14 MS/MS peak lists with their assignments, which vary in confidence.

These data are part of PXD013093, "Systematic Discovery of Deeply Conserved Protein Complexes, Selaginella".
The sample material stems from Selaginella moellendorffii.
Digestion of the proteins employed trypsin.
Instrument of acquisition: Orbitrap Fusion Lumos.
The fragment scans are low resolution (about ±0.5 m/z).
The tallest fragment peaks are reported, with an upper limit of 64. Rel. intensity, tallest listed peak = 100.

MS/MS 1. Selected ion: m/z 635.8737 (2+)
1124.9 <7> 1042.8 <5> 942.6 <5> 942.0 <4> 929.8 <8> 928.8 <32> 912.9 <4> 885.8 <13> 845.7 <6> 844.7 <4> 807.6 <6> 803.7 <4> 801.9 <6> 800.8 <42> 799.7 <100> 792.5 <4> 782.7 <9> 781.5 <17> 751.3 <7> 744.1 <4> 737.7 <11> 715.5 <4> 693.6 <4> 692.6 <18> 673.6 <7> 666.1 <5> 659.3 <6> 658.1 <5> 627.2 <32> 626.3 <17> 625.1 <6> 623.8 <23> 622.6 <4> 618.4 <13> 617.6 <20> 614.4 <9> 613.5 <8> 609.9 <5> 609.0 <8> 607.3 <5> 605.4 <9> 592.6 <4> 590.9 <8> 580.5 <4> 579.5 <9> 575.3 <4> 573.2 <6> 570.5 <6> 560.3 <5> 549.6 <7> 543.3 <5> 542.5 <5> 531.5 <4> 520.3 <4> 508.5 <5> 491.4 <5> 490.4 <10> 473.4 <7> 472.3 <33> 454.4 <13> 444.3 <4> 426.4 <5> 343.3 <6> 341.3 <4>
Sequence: TGALEPVLPFVK
Match confidence: very low, 35%
Could also be: none found
Measured neutral mass: 1269.733 Da
Annotation: y7+ 799.7; y7+ isotope 800.8; b5+ 472.3; precursor-H2O++ 627.2; y8+ 928.8; b8+ 781.5; b5-H2O+ 454.4; y4+ 490.4; b8+ isotope 782.7; y8+ isotope 929.8; b4+ 343.3; a5+ 444.3

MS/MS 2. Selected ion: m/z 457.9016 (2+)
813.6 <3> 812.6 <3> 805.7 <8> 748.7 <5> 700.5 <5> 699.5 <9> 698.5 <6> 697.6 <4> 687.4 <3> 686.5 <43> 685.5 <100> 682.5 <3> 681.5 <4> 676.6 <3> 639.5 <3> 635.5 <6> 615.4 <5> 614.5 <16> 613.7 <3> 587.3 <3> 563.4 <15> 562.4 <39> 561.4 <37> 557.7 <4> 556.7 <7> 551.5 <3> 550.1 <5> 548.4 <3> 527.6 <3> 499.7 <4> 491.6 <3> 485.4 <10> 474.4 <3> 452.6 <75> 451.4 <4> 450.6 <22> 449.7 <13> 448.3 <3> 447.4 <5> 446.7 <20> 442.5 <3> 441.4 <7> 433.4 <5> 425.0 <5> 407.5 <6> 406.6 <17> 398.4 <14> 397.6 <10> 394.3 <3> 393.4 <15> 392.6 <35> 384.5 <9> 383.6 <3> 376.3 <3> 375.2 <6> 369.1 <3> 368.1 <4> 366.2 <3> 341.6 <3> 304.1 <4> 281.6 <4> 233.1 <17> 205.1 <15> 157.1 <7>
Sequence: unidentified
Measured neutral mass: 913.789 Da

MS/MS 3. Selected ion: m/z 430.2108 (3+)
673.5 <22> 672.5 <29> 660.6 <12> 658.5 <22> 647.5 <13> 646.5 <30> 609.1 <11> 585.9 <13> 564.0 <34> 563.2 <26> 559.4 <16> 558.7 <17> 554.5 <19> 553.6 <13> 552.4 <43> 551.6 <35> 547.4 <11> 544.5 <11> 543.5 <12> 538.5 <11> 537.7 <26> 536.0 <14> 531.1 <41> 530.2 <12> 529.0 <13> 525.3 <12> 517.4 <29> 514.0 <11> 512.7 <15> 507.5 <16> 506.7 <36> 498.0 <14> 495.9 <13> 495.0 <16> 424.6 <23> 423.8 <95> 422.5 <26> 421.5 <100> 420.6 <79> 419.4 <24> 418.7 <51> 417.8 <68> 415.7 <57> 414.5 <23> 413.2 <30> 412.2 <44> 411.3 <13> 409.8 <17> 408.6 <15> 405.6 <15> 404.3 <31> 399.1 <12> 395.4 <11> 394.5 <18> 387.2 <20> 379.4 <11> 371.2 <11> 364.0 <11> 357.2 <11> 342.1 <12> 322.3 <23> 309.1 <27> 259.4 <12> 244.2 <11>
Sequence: YNHVEELQEK
Match confidence: low, 55%
Could also be: none found
Measured neutral mass: 1287.611 Da
Annotation: y8++ 506.7; y3+ 404.3; y5+ 646.5; y4+ 517.4; b5++ 322.3; y5+ isotope 647.5

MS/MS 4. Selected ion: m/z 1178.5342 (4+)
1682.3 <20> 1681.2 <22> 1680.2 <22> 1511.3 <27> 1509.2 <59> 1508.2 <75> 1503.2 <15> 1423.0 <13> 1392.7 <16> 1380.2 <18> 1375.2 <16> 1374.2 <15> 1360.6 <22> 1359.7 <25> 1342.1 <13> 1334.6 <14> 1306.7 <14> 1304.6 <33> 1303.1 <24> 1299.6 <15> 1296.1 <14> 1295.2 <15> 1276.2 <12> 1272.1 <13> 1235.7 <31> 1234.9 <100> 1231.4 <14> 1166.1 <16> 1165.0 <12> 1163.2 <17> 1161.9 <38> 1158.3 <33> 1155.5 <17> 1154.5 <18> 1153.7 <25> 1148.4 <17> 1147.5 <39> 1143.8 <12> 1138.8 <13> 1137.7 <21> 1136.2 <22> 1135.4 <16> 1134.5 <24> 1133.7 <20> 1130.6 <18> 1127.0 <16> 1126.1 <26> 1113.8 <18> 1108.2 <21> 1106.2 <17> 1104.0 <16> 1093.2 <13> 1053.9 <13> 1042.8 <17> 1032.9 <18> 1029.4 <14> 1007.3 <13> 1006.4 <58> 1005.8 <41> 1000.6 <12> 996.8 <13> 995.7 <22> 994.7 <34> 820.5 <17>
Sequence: no confident match
Measured neutral mass: 4710.108 Da

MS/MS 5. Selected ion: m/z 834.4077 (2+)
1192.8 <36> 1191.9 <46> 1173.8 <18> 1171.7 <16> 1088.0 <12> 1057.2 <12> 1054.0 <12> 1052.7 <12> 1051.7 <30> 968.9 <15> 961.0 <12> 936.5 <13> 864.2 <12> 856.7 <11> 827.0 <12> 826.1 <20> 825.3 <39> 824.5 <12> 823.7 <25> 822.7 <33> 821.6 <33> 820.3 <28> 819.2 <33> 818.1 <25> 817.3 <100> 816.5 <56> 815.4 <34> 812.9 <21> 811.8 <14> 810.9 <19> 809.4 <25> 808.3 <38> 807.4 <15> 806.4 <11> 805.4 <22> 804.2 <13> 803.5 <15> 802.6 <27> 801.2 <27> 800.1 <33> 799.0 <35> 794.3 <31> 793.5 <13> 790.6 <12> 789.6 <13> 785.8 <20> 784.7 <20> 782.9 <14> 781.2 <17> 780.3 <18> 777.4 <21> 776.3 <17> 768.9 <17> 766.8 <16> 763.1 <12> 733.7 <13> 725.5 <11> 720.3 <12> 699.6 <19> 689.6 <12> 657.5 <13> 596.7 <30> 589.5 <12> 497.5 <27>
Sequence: no peptide assigned
Measured neutral mass: 1666.801 Da

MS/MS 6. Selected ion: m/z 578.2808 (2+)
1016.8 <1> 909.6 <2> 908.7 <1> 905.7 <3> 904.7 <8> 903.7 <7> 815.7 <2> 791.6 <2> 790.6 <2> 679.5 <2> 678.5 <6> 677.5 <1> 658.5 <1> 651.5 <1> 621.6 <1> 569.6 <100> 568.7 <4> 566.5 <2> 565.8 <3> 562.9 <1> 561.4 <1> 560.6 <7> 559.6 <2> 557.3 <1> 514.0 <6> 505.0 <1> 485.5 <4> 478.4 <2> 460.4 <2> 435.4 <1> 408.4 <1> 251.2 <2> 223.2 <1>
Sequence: EGPGHGGEFLR
Match confidence: high, 85%
Could also be: none found
Mods: none | Chemical formula: C50H74N16O16 | Measured neutral mass: 1154.547 Da
Annotation: precursor-H2O++ 569.6; y6+ 678.5; y10++ 514.0; y9++ 485.5; y6+ isotope 679.5; b5-H2O+ 460.4

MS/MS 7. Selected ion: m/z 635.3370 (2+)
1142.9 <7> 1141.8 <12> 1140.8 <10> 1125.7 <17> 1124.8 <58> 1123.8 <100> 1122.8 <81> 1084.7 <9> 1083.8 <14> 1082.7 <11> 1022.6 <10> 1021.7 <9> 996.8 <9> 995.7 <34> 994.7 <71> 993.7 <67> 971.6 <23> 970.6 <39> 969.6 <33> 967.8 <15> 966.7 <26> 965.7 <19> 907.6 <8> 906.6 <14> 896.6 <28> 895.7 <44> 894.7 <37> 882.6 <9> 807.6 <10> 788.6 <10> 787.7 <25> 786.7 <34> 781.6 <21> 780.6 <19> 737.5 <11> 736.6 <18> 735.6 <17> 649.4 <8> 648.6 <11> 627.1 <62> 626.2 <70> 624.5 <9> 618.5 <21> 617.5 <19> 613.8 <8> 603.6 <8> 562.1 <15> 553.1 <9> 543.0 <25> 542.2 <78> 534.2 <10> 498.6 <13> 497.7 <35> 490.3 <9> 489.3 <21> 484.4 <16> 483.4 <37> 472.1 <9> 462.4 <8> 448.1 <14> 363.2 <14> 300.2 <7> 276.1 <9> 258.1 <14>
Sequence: YYRPTVNVEK with an M+1 precursor
Match confidence: high, 85%
Could also be: none found
Mods: none | Chemical formula: C58H89N15O17 | Measured neutral mass: 1268.659 Da (M+1 peak)
Annotation: b9+ 1122.8; precursor-H2O++ 626.2; b8+ 993.7; b3+ 483.4; b7+ 894.7; b8++ 497.7; y7+ 786.7; y4+ 489.3; b6+ 780.6; b3+ isotope 484.4; y8++ 472.1; y4+ isotope 490.3; y2+ 276.1

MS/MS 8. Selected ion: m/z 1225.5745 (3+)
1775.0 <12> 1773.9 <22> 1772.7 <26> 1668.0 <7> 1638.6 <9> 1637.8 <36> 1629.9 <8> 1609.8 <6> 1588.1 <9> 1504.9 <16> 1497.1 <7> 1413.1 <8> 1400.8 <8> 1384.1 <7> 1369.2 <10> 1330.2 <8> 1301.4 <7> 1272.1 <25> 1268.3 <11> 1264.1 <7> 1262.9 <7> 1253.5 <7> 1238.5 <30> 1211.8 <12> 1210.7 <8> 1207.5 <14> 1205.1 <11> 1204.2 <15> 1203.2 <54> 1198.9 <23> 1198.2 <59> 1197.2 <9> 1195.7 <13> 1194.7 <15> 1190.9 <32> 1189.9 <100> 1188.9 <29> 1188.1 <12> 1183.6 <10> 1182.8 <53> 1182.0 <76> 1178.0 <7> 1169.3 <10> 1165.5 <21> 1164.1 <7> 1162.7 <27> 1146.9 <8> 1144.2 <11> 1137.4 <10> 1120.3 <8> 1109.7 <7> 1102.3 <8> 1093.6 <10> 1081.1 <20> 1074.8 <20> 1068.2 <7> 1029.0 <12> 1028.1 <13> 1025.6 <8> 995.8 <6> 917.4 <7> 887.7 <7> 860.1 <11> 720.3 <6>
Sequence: none found
Measured neutral mass: 3673.702 Da

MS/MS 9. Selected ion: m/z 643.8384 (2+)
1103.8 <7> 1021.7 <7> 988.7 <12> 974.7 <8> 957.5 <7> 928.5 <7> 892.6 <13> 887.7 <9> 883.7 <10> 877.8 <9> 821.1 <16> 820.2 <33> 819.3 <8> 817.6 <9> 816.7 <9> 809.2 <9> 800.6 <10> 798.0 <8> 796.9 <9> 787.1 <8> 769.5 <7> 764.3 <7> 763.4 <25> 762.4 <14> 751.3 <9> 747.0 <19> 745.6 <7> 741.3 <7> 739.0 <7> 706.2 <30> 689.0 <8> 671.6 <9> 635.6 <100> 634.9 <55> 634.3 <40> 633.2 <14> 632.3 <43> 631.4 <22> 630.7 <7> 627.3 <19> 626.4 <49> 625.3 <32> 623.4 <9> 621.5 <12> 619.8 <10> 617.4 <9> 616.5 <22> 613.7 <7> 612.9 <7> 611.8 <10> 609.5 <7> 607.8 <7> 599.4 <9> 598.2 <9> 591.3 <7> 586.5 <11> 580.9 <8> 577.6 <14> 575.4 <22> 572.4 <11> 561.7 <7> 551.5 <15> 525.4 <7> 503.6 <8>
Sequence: QALSAAEIQEAR
Match confidence: low, 60%
Could also be: none found
Measured neutral mass: 1285.662 Da
Annotation: precursor-H2O++ 634.9; y5+ 616.5; y5+ isotope 617.4; y5-NH3+ 599.4; y9+ 974.7; y9-NH3+ 957.5; b6-NH3+ 525.4; y6+ 745.6

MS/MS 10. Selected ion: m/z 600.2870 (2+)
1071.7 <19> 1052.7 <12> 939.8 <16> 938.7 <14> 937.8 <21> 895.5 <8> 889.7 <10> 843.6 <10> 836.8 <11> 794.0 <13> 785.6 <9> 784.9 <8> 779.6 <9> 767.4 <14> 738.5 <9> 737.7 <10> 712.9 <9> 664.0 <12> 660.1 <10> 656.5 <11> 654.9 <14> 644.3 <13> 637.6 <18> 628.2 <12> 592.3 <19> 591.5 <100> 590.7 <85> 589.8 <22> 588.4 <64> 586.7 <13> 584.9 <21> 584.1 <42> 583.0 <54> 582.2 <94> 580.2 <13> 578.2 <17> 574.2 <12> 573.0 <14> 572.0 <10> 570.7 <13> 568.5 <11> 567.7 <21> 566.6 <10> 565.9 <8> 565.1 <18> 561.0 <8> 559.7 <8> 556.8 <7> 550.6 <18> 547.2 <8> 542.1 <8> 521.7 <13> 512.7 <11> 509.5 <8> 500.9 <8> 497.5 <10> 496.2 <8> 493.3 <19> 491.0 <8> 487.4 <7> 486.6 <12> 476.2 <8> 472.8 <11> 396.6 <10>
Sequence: unassigned
Measured neutral mass: 1198.559 Da

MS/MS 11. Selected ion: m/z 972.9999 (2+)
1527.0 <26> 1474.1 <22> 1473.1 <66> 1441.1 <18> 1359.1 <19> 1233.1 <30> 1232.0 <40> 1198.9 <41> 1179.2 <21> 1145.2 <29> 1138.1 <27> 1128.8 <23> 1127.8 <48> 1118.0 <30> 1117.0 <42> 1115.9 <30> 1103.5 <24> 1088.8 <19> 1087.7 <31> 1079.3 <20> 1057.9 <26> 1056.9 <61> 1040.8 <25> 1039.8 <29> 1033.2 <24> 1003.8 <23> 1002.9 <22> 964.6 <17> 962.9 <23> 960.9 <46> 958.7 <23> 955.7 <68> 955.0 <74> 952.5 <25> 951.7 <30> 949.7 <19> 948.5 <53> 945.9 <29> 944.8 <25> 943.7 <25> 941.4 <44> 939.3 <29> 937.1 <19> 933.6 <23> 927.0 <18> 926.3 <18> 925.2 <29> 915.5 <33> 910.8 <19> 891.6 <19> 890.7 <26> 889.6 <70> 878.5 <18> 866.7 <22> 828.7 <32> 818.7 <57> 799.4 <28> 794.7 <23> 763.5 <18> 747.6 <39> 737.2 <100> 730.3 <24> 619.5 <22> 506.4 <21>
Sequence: DGATNEEILLAAQLSNASK
Match confidence: high, 90%
Could also be: none found
Mods: none | Chemical formula: C81H137N23O32 | Measured neutral mass: 1943.985 Da
Annotation: y9+ 889.6; y8+ 818.7; b11+ 1127.8; b12+ 1198.9; y7+ 747.6; y11+ 1115.9; b15+ 1527.0; y9+ isotope 890.7; b9+ 943.7; b11+ isotope 1128.8; y10+ 1002.9; y6+ 619.5; y5+ 506.4

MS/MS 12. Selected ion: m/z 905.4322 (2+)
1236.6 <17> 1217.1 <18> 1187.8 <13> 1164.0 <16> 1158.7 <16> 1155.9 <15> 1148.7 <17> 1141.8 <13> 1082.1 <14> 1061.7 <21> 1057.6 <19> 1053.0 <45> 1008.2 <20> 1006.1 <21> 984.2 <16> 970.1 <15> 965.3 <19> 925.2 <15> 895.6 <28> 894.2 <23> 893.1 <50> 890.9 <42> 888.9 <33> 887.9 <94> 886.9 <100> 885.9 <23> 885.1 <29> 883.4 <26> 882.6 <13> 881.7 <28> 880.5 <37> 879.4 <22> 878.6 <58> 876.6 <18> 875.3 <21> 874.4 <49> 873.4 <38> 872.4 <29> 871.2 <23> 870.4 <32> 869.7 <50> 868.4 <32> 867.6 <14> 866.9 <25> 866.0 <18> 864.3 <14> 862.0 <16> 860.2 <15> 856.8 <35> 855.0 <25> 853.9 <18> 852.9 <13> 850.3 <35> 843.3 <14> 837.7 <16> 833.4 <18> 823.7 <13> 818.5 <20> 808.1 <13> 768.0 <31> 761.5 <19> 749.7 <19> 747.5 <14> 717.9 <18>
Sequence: FLVSQSSEGGGEELNEK
Match confidence: very low, 30%
Could also be: none found
Measured neutral mass: 1808.850 Da
Annotation: y7+ 818.5; y6+ 761.5; y11+ 1148.7

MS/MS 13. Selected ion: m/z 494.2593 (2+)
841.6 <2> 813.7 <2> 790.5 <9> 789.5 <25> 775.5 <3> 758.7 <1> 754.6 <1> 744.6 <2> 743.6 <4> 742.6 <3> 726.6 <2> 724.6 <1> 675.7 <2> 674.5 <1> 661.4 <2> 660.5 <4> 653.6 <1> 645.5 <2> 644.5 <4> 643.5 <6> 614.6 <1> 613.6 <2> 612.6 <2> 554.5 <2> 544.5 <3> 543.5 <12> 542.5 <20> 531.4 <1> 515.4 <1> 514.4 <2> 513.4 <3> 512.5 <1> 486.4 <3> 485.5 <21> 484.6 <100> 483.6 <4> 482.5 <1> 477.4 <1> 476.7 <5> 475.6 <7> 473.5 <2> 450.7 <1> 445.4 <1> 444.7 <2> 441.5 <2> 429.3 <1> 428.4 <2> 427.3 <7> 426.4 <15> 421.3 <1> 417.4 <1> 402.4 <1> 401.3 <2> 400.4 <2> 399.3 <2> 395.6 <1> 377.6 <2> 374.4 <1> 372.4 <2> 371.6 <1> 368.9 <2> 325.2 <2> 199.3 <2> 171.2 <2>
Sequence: VVEEDLQR
Match confidence: low, 40%
Could also be: TPVDEALSR - very low, 15%
Measured neutral mass: 986.504 Da
Annotation (first sequence): y6+ 789.5; y6+ isotope 790.5; y5+ 660.5; y5+ isotope 661.4

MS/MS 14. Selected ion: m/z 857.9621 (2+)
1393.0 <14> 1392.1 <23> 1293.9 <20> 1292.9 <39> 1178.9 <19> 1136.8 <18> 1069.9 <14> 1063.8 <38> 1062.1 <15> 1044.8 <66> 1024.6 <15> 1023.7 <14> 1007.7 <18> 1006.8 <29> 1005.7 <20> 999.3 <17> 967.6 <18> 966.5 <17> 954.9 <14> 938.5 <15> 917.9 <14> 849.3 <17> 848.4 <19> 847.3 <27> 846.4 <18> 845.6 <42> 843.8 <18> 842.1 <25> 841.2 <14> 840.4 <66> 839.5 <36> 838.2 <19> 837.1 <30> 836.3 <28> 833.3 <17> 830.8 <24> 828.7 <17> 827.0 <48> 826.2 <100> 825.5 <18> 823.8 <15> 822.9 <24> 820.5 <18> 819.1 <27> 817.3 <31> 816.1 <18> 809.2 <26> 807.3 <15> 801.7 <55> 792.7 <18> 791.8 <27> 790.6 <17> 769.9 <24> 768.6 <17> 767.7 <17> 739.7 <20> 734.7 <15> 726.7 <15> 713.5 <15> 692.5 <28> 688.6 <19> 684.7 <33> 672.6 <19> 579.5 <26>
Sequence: not identified
Measured neutral mass: 1713.910 Da